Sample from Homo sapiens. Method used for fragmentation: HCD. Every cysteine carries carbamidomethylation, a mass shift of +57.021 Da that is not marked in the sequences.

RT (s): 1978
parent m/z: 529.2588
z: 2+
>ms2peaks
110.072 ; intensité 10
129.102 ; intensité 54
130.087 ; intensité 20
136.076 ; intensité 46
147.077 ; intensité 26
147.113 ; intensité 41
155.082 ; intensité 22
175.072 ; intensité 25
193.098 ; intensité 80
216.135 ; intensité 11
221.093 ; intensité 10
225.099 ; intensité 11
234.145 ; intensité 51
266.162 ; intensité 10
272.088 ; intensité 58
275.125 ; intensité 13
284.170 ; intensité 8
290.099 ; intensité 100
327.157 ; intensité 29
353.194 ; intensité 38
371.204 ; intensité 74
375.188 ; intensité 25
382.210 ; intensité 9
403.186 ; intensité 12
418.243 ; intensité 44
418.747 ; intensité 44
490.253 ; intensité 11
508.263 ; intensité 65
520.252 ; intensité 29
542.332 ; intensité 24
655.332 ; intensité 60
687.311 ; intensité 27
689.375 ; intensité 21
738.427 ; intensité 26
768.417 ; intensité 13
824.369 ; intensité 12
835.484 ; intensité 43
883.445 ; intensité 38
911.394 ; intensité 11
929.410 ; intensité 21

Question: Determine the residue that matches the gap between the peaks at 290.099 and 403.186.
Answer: The observed gap, 113.087, agrees with the residue mass of leucine or isoleucine (L/I), 113.084.

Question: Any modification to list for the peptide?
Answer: No.

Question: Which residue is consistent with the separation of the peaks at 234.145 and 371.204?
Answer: Gap: 137.059 | Match: histidine (H) | Residue mass: 137.059

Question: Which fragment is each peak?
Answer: {"b3": 290.099, "y3": 371.204, "y4": 508.263, "y5": 655.332, "b3-H2O": 272.088, "y1-H2O": 129.102, "y2": 234.145, "y1": 147.113, "y3-H2O": 353.194, "y7": 883.445, "prec-H2O++": 520.252, "b6": 687.311, "a2": 147.077, "b2": 175.072, "a4": 375.188, "y1-NH3": 130.087, "y6": 768.417, "internal HH": 275.125, "b7": 824.369, "b4": 403.186, "y2-H2O": 216.135, "internal HS": 225.099, "b8": 911.394, "y4-H2O": 490.253, "imm H": 110.072}

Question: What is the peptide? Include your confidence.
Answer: SSDLFHHSK
P(correct): 99%
Not ruled out: none